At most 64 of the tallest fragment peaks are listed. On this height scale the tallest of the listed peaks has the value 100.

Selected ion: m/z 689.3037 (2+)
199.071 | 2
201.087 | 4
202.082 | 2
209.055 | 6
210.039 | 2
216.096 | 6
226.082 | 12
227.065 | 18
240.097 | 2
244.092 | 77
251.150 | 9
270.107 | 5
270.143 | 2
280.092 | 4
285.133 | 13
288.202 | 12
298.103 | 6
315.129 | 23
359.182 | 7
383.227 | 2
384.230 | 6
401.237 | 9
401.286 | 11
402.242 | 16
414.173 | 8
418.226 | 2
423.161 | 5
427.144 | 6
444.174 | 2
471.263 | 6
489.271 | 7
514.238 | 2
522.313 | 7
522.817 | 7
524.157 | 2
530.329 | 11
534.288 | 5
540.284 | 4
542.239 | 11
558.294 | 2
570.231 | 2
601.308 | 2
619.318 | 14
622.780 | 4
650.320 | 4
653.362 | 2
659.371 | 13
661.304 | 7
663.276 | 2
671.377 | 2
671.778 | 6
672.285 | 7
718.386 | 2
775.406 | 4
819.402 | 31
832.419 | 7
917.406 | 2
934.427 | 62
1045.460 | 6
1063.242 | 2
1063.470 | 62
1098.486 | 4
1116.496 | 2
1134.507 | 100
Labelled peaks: y2 at 288.202, y3 at 401.286, y4 at 530.329, y5 at 659.371, y6 at 819.402, y7 at 934.427, y8 at 1063.470, y9 at 1134.507, b2 at 244.092, b3 at 315.129, b4 at 444.174, y7-17 at 917.406, y8-18 at 1045.460, y9-18 at 1116.496, y10-18^2+ at 622.780, b2-18 at 226.082, b2-17 at 227.065, b3-17 at 298.103, b4-17 at 427.144, a2 at 216.096, internal-AE at 201.087
Matches:
  DQAEDC(cam)EELLR (0.99)
PTMs: carbamidomethylation on C6
Calculated monoisotopic mass: 1376.5878 Da
Mass error: +3.7 ppm
Backbone bonds with an ion: 8 of 10
Protein match: Leucine-rich repeat and calponin homology domain-containing protein 1 (Lrch1, P62046)
Neutral mass: 1376.593 Da
Residues the ladder does not order: D1-Q2, L10-R11

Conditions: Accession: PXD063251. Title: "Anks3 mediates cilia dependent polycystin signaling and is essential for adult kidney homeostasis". The sample was obtained from Mus musculus. Recorded for this sample: strain: Pkd1 flox/flox; Pax8rtTA; TetOCre; material: primary kidney cell culture; extract: anti-Anks3 immunoprecipitate, 75 kDa gel band. Protease used: trypsin. Spectra were acquired on Q Exactive Plus.